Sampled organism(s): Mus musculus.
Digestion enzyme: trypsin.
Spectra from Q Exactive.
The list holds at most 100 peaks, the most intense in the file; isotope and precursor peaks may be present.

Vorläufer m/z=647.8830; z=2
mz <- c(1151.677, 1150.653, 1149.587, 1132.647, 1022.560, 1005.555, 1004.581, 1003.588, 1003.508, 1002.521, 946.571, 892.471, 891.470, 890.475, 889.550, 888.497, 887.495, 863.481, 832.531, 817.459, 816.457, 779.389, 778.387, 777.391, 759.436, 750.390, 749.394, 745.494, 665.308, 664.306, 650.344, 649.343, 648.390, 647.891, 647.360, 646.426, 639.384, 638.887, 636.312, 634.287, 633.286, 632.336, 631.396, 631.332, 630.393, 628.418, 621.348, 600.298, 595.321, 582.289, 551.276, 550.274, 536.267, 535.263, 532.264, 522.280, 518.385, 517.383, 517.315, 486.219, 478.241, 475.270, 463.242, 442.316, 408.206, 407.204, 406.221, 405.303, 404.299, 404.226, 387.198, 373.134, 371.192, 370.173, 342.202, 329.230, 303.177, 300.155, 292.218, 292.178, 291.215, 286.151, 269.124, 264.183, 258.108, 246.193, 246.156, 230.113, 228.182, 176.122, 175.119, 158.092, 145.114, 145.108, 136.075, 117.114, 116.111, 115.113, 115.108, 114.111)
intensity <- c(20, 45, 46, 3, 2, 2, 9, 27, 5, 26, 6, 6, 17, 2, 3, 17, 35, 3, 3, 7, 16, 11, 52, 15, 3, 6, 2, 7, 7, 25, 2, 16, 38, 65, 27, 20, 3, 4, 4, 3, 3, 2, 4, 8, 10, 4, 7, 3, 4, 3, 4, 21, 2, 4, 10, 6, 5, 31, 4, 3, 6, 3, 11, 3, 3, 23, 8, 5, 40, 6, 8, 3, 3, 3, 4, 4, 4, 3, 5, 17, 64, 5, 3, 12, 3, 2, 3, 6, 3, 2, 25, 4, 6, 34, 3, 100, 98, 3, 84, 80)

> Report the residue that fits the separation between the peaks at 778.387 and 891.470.
The residue matching the gap of 113.083 is leucine or isoleucine (L/I), residue mass 113.084.

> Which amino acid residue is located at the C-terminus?
K, lysine.

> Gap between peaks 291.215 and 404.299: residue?
They sit 113.084 apart, and that matches leucine or isoleucine (L/I) (residue mass 113.084).

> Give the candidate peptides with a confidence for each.
(itraq4)-FGGGSVELLK(itraq4) (99%)

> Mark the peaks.
- 114.111: tag reporter
- 115.108: tag reporter
- 115.113: tag reporter
- 116.111: tag reporter
- 117.114: tag reporter
- 145.108: whole tag
- 264.183: a1
- 291.215: y1
- 292.178: b1
- 292.218: y1 M+1
- 342.202: internal VEL
- 404.299: y2
- 405.303: y2 M+1
- 406.221: b3
- 463.242: b4
- 517.383: y3
- 518.385: y3 M+1
- 522.280: a5
- 532.264: b5-18
- 550.274: b5
- 551.276: b5 M+1
- 628.418: y4-18
- 631.332: b6-18
- 632.336: b6-18 M+1
- 745.494: y5
- 750.390: a7
- 778.387: b7
- 779.389: b7 M+1
- 832.531: y6
- 863.481: a8
- 889.550: y7
- 891.470: b8
- 892.471: b8 M+1
- 946.571: y8
- 1003.588: y9

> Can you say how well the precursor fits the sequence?
From the calculated m/z, 647.8841, an error of -1.7 ppm follows.

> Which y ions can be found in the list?
y1, y2, y3, y5, y6, y7, y8 and y9.